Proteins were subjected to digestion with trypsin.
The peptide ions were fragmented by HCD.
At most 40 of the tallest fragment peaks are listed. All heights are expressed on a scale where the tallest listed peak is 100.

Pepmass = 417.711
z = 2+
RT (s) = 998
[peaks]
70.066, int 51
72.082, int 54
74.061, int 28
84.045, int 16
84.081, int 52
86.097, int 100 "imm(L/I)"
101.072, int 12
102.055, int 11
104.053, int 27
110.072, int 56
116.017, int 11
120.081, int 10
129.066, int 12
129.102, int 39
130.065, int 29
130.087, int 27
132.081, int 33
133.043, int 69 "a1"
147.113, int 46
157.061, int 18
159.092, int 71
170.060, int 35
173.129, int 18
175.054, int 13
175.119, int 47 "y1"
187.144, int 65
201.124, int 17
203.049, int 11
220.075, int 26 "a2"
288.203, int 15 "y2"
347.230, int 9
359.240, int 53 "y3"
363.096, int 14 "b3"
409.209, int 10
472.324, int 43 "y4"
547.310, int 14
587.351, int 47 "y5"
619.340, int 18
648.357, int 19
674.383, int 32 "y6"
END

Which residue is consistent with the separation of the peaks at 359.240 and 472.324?
A difference of 113.084 is observed; it matches leucine or isoleucine (L/I), residue mass 113.084.

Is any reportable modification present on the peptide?
Yes (carbamidomethylation on C1).

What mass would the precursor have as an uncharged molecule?
Applying (m/z − 1.00728) × 2 yields 833.407 Da.

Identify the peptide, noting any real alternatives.
1) C[+57.0215]SDIALR 0.99

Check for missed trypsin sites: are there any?
Missed sites: 0.